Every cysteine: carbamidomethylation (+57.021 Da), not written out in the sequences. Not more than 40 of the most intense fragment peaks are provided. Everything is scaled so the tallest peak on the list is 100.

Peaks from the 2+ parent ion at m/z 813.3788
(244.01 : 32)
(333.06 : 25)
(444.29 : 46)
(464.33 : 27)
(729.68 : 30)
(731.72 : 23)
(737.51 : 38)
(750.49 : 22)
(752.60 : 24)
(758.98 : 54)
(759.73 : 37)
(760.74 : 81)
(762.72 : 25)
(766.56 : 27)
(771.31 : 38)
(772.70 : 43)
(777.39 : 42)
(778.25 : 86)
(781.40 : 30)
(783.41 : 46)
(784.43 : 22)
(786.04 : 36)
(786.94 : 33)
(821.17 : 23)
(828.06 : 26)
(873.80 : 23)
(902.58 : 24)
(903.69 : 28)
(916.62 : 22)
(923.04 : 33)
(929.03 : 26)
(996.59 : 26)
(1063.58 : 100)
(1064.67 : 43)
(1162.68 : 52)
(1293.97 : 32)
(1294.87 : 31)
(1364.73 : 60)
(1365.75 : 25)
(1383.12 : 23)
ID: M(+15.99)NAMVCCSLVSIPK, fairly high
PTMs: oxidation on M1 | Chemical formula: C66H116N18O21S4 | Monoisotopic mass: 1624.7445 Da | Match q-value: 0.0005 | Protein's organism: Gallus gallus | Measured neutral mass: 1624.743 Da | Order not fixed by the main ion series: M1-N2, C7-V10, S11-K14
Assigned peaks: {"y4": 444.29, "y8": 903.69, "y9 +C": 1063.58, "y10 +V": 1162.68, "y11 +M": 1293.97, "y12 +A": 1364.73, "b3 +M(+15.99)NA": 333.06, "b4 +M": 464.33, "y2 or b2-H2O": 244.01, "y9 13C": 1064.67, "y11 13C": 1294.87, "y12 13C": 1365.75}

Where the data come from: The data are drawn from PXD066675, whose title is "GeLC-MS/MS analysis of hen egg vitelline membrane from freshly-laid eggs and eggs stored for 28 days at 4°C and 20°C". Source species: Gallus gallus. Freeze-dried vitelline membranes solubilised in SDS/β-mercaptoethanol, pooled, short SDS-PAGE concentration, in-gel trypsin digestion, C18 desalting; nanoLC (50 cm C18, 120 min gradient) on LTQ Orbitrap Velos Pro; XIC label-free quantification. Experimental condition: strain: Lohmann Tradition laying hens; material: egg vitelline membrane; time: 28 days storage; treatment: storage at 20 °C. Proteins were digested with trypsin. Mass spectrometer: LTQ Orbitrap Velos. Low-resolution MS/MS; allow 0.5 m/z on fragment masses.